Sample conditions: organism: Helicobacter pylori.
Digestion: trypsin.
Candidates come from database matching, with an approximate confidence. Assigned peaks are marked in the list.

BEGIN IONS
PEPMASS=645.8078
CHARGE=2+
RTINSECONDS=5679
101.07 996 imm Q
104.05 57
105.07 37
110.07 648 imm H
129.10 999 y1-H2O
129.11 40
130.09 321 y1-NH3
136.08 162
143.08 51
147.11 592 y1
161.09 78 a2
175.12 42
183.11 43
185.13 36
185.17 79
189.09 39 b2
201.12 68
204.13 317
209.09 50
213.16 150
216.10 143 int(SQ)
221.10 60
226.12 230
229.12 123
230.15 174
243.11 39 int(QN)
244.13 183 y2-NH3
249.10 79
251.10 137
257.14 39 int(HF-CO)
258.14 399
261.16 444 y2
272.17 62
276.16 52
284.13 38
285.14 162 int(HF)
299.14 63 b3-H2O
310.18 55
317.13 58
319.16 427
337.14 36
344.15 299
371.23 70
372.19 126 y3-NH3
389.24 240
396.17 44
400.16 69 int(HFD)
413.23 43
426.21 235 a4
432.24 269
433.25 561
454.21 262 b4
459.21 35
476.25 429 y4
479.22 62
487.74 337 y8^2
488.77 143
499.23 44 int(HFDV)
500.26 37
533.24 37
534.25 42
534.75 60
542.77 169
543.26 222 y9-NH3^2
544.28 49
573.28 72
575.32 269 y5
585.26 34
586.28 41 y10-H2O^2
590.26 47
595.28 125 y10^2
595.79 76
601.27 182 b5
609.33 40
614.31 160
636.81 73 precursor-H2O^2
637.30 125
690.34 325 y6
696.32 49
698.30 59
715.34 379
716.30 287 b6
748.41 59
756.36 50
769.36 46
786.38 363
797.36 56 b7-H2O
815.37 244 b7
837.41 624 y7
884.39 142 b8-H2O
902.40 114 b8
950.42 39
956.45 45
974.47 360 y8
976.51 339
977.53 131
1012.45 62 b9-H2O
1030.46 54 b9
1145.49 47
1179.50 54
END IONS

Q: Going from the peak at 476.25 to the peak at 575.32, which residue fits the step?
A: Measured gap 99.07 versus residue mass 99.07: a match to valine (V).

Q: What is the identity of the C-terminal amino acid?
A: It is lysine (K).

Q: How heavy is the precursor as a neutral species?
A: 1289.601 Da, from (m/z − 1.00728) × 2.

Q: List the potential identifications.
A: TSQHFDVSQNK
Match confidence: 99%

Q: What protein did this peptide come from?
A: Tol-Pal system protein TolB (tolB, O25751, Helicobacter pylori), residues 59 to 69.

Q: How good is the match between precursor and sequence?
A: Calculation gives m/z 645.8073, hence an error of +0.8 ppm.

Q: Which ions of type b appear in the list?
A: b2, b4, b5, b6, b7, b8 and b9.

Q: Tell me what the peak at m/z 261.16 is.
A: What appears at m/z 261.16 is y2, namely the last 2 residues (NK), charge 1+.